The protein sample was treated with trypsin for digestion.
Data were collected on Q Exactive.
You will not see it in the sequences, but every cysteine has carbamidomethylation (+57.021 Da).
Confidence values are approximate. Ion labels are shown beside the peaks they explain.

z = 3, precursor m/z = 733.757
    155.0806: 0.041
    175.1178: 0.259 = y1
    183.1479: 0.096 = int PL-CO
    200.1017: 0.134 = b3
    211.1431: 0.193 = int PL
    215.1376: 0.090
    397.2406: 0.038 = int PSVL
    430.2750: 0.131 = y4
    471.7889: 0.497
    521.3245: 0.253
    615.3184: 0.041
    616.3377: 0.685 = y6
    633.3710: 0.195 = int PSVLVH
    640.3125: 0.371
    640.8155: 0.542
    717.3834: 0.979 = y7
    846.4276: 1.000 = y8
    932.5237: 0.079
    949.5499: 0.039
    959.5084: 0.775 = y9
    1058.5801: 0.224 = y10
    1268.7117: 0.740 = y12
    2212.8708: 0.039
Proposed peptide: AGAPSVLVHVPLVLETGEALAR [90%]
Modified residues: none
Molecular formula: C99H167N27O29
Monoisotopic mass: 2198.2423 Da
Backbone bonds with an ion: 9 of 21
Observed mass: 2198.249 Da
Order taken from the database: A1-A3, P4-V10, P11-L12, G17-E18, A19-A21